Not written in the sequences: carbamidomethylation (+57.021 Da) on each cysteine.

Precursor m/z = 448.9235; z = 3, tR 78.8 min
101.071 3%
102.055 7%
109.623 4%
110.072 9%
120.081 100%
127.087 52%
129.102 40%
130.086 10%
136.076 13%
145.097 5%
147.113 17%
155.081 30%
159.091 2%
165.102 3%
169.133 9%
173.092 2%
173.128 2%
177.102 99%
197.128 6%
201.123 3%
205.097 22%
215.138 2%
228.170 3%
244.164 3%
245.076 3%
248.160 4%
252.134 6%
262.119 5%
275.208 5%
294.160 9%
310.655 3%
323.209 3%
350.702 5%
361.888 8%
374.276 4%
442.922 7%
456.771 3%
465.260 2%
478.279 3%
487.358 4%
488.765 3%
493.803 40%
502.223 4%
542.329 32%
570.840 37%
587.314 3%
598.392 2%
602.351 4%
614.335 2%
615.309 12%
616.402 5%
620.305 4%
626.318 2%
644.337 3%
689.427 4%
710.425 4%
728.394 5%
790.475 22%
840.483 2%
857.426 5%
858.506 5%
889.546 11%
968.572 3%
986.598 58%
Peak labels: y1 +K at 147.113; y2 +T at 248.160; y6 at 689.427; y7 +T at 790.475; y8 +V at 889.546; y9 +P at 986.598; y9(2+) at 493.803; y10(2+) +P at 542.329; y10(3+) at 361.888; y11(2+) +G at 570.840; b2 +GF at 205.097; b3 +G at 262.119; y1-18 at 129.102; y1-17 at 130.086; a2 at 177.102; precursor-18(3+) at 442.922; int GP-28 at 127.087; int AT-28 at 145.097; int GP at 155.081; int PV-28 at 169.133; int AT at 173.092; int VT-28 at 173.128; int PV at 197.128; int VT at 201.123; int GPP at 252.134; imm F at 120.081
Best hit: GFGPPVTTRIATK
Certainty: 0.90
Calculated mass: 1343.7561 Da
Precursor mass error: -5.5 ppm
Matched intensity: 80%
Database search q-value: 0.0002
Protein: Receptor-type tyrosine-protein phosphatase T (PTPRT, O14522)
Residues: 573-585
Observed mass: 1343.749 Da
Residues the ladder does not order: G1-F2, T8-A11

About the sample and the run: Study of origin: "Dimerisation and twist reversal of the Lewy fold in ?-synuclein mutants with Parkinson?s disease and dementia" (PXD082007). In terms of species, the sample is from Homo sapiens. Recorded for this sample: material: brain; extract: sarkosyl-insoluble fraction; clinical group: Parkinson's disease; method: label-free LC-MS/MS, Q Exactive Plus. Enzyme used for proteolysis: trypsin. Fragmentation method: HCD.